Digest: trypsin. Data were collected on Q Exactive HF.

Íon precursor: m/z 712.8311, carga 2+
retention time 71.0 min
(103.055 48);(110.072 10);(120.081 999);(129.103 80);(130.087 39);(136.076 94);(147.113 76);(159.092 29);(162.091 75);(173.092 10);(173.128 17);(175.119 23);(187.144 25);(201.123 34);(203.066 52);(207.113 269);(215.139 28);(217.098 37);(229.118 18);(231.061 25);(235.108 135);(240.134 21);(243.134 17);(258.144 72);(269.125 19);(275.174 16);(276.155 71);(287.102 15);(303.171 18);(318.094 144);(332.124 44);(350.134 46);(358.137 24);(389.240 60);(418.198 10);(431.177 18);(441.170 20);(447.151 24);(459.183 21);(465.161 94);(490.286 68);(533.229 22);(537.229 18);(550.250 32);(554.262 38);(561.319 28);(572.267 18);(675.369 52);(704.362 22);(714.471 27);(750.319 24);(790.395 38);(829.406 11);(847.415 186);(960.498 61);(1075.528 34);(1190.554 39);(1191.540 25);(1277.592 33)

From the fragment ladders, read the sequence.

The precursor ion at m/z 712.8311 carries charge 2+, so its neutral mass is 1423.648 Da.

We read the y series from the C-terminus, starting from water plus a proton (19.018):
y1 147.113: +128.095 = K
y2 276.155: +129.042 = E
y3 389.240: +113.085 = L/I
y4 490.286: +101.046 = T
y5 561.319: +71.033 = A
y6 675.369: +114.050 = N
y7 790.395: +115.026 = D
y8 847.415: +57.020 = G
y9 960.498: +113.083 = L/I
y10 1075.528: +115.030 = D
y11 1190.554: +115.026 = D
y12 1277.592: +87.038 = S
Gap from the last y ion to MH+: 147.06 = F

Here is the b series, read from the N-terminus and starting from a proton (1.007):
b2 235.108: +234.101 = maybe A + Y, or F + S, or H + P; order not shown
b3 350.134: +115.026 = D
b4 465.161: +115.027 = D

This spectrum was matched to FSDDLGDNATIEK, which has a computed mass of 1423.647 Da. The ladders do not distinguish L from I.

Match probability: 99%
Annotation:
* 147.113 = y1
* 276.155 = y2
* 389.240 = y3
* 490.286 = y4
* 561.319 = y5
* 675.369 = y6
* 790.395 = y7
* 847.415 = y8
* 960.498 = y9
* 1075.528 = y10
* 1190.554 = y11
* 1277.592 = y12
* 235.108 = b2
* 350.134 = b3
* 465.161 = b4
* 129.103 = y1-H2O
* 130.087 = y1-NH3
* 258.144 = y2-H2O
* 829.406 = y8-H2O
* 217.098 = b2-H2O
* 332.124 = b3-H2O
* 447.151 = b4-H2O
* 207.113 = a2
* 173.092 = internal AT
* 187.144 = internal TI-CO
* 201.123 = internal DL-CO
* 203.066 = internal SD
* 215.139 = internal TI
* 229.118 = internal DL
* 231.061 = internal DD
* 243.134 = internal IE
* 318.094 = internal SDD
* 358.137 = internal GDNA
* 431.177 = internal SDDL
* 120.081 = imm(F)